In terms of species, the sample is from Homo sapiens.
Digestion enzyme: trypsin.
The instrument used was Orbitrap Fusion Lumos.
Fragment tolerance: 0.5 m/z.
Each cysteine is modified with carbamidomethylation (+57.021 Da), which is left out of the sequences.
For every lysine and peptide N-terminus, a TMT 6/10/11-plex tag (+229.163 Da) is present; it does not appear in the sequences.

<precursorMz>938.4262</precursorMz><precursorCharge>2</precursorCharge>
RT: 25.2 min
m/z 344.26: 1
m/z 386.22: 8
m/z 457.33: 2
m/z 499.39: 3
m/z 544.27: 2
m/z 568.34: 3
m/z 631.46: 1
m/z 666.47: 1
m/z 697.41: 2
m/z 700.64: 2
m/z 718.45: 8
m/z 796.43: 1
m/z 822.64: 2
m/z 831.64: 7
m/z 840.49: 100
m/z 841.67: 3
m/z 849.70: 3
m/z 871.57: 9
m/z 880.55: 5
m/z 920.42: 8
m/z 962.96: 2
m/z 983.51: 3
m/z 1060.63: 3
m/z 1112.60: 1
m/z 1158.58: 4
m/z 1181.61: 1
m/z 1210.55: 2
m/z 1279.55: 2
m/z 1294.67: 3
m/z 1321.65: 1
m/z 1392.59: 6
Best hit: NISSSPS[Phospho]VES[Phospho]LPGGR (probable, 95%)
Mods: phosphorylation on S7 and phosphorylation on S10 | Calculated monoisotopic mass: 1874.8379 Da | Explained intensity: 26% | Backbone bonds with an ion: 7 of 14 | Protein match: TBC1 domain family member 5 (TBC1D5, Q92609) | Protein's organism: Homo sapiens | Neutral mass: 1874.838 Da
Interpreted peaks: 344.26 [b1]; 386.22 [y4]; 457.33 [b2]; 499.39 [y5]; 568.34 [y6-H3PO4]; 631.46 [b4]; 697.41 [y7-H3PO4]; 718.45 [b5]; 796.43 [y8-H3PO4]; 983.51 [b8-H3PO4]; 1060.63 [y10-H3PO4]; 1112.60 [b9-H3PO4]; 1158.58 [y10]; 1210.55 [b9]; 1279.55 [b10-H3PO4]; 1321.65 [y13-H3PO4]; 1392.59 [b11-H3PO4]